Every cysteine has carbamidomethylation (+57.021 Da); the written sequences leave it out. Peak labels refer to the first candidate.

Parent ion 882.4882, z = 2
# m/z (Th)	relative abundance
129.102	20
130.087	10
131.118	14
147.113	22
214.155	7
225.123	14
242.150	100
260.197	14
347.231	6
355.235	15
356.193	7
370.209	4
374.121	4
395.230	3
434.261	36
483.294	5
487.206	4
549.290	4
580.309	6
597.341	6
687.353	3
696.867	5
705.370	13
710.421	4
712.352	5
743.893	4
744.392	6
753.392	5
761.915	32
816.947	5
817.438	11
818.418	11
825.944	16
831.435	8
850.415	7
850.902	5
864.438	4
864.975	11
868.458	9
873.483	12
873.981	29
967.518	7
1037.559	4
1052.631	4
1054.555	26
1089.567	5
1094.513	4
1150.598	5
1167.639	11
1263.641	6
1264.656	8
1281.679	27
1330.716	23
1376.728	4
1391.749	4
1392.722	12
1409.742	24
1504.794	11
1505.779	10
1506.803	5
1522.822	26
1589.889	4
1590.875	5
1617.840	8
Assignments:
ion	m/z
y1-H2O	129.102
y1-NH3	130.087
y1	147.113
a2	214.155
b2-NH3	225.123
b2	242.150
y2	260.197
y3	347.231
b3	355.235
internal-IQN	356.193
internal-QIQ	370.209
y4	434.261
b4	483.294
y5	549.290
b5-NH3	580.309
b5	597.341
y12-NH3++	696.867
y12++	705.370
b6	710.421
y6	712.352
b13-H2O++	743.893
b13-H2O++ isotope	744.392
y13-NH3++	753.392
y13++	761.915
y14-H2O++	816.947
y14-NH3++	817.438
y14++	825.944
y7	868.458
precursor-H2O++	873.483
precursor-NH3++	873.981
y8	967.518
b9	1052.631
y9	1054.555
y10-NH3	1150.598
y10	1167.639
y11-NH3	1264.656
y11	1281.679
b11	1330.716
y12-NH3	1392.722
y12	1409.742
b13	1504.794
y13-NH3	1505.779
y13	1522.822
Likeliest peptide: IQIQNLSVRYDSSLK (confident)
Modifications: none | Formula: C77H130N22O25 | Precursor error: +2.3 ppm | Order taken from the database: none

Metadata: Sample details: run type: standard. Fragmentation method: HCD. The peptides are synthetic standards.